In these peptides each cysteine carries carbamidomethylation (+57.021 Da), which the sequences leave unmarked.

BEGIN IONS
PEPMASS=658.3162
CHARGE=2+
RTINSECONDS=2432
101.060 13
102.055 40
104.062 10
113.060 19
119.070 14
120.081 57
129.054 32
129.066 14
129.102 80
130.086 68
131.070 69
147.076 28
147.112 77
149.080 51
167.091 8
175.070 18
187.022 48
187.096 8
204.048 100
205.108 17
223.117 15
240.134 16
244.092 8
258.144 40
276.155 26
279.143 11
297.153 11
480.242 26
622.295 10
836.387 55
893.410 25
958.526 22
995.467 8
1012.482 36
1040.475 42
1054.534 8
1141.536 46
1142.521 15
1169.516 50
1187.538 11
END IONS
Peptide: SSSGFRVDGFEK
P(correct): 0.99
Could also be: none close
Calculated monoisotopic mass: 1314.6204 Da
Precursor error: -2.0 ppm
Explained intensity: 55%
Backbone bonds with an ion: 7 of 11
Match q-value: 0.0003
Source protein: D-glucuronyl C5-epimerase (GLCE, O94923)
Taxon: Homo sapiens
Measured neutral mass: 1314.618 Da
Ion assignments:
* 129.102 = y1-H2O+
* 147.112 = y1+
* 130.086 = y1-NH3+
* 120.081 = F immonium
* 836.387 = b8+
* 1169.516 = b11+
* 1040.475 = b10+
* 258.144 = y2-H2O+
* 102.055 = E immonium
* 1012.482 = a10+
* 147.076 = a2+
* 480.242 = y4+
* 276.155 = y2+
* 893.410 = b9+
* 175.070 = b2+
* 622.295 = b6+
* 244.092 = b3-H2O+
* 1054.534 = y9+

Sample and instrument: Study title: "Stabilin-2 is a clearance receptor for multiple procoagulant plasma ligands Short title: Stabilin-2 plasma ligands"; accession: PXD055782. Organism: Homo sapiens. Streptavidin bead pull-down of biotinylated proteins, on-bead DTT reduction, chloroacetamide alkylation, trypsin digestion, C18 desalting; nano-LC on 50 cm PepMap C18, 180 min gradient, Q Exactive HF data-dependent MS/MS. Experimental condition: material: cultured cells incubated with human plasma; treatment: human plasma and biotin (TurboID proximity labeling); extract: streptavidin pull-down of biotinylated proteins. For digestion, trypsin was used. The peptide ions were fragmented by HCD.